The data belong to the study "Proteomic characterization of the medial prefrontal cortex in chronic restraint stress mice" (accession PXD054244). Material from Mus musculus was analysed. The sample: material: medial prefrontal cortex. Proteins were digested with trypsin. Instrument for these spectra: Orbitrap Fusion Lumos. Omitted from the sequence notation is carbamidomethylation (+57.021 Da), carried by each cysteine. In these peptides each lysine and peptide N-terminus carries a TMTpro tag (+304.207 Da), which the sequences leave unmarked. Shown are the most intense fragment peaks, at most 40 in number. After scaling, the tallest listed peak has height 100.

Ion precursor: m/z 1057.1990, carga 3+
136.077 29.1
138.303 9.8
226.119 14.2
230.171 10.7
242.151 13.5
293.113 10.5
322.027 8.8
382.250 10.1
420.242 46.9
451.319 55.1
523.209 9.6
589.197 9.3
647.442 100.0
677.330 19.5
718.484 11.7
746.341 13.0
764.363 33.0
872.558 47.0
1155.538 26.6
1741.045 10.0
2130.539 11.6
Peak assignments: 136.077 is imm(Y); 226.119 is internal PGA; 242.151 is internal LQ; 293.113 is internal YE; 420.242 is b1; 451.319 is y1; 647.442 is y3; 677.330 is b3; 718.484 is y4; 746.341 is b4-18; 764.363 is b4; 872.558 is y6; 1155.538 is b7
What it could be:
1. DPCSYEVLQASDIMDGPDPGAPVK (0.90)
Mods: only the fixed ones | Chemical formula: C125[13C]14H219N29[15N]4O46S2 | Calculated monoisotopic mass: 3168.5604 Da | Intensity explained: 84% | Bonds covered: 8 of 23 | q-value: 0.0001 | Species: Mus musculus | Neutral mass: 3168.575 Da | Residues whose order the peaks leave open: P2-C3, Y5-V7, L8-D18, P19-G20, P22-V23